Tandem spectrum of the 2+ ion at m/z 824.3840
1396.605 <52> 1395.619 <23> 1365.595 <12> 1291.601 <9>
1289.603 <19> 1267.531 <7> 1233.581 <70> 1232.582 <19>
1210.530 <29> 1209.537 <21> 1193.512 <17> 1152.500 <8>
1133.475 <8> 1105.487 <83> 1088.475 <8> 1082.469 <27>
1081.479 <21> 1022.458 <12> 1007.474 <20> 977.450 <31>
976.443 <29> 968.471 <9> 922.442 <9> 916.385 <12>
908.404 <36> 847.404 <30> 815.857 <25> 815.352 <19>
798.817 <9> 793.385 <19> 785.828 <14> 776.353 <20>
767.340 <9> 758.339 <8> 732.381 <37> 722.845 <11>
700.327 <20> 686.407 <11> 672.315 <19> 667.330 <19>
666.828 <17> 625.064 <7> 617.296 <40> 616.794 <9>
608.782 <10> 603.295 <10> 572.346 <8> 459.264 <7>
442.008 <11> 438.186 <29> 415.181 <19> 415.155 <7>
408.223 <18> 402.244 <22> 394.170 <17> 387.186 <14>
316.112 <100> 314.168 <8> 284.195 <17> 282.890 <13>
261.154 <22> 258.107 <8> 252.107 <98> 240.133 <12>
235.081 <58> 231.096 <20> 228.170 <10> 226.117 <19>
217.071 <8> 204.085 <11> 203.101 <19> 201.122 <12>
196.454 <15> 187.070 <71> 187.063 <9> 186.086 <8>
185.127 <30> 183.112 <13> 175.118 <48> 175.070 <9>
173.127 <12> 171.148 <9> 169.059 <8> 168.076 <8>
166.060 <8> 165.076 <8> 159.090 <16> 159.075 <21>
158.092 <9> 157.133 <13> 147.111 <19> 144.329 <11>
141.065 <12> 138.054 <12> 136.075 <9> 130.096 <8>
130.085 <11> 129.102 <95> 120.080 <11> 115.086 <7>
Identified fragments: y1 at 175.118; y4 at 459.264; y5 at 572.346; y6 at 732.381; y7 at 847.404; y8 at 976.443; y9 at 1105.487; y10 at 1233.581; y10^2+ at 617.296; y11^2+ at 666.828; b2 at 187.070; b3 at 316.112; b4 at 415.181; b6 at 672.315; b8 at 916.385; y1-NH3 at 158.092; y10-NH3^2+ at 608.782; b2-H2O at 169.059; a2 at 159.075; a4 at 387.186; y11^2+ M+1 at 667.330; y8 M+1 at 977.450
Top candidate: GEEVKEEDC[Carbamidomethyl]LANVR - firm, 99%
PTMs: carbamidomethylation on C9
Elemental formula: C66H110N20O27S
Monoisotopic mass: 1646.7570 Da
Explained intensity: 34%
Backbone bonds with an ion: 10 of 13
Measured neutral mass: 1646.753 Da
Order not shown by the fragments: G1-E2, A11-V13

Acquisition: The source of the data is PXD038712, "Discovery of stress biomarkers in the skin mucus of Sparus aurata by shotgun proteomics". Sample from Sparus aurata. Digestion of the proteins employed trypsin. The measurements were made on Q Exactive.